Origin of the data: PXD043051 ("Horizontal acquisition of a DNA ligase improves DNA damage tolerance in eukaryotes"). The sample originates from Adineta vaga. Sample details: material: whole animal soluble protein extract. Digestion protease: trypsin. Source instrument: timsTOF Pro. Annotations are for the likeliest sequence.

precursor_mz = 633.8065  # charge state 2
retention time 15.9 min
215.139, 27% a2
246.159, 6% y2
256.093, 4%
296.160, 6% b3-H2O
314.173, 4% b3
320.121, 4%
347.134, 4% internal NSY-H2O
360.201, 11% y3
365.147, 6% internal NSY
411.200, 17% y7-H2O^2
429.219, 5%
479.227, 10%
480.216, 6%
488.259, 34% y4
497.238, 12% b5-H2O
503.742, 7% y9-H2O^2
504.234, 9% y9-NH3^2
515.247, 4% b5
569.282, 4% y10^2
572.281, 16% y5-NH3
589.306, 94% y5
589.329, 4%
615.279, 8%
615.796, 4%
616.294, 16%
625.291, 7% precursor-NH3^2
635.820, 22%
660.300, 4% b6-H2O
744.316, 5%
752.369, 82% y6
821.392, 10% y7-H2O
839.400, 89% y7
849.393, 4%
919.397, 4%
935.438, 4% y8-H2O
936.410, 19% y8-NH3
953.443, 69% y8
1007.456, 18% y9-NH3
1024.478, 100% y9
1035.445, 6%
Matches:
1. EIANSYTQNAR [0.99]
Modifications: none | Molecular formula: C52H83N17O20 | Cleavages seen: 9 of 10 | Stretches of unproven order: A10-R11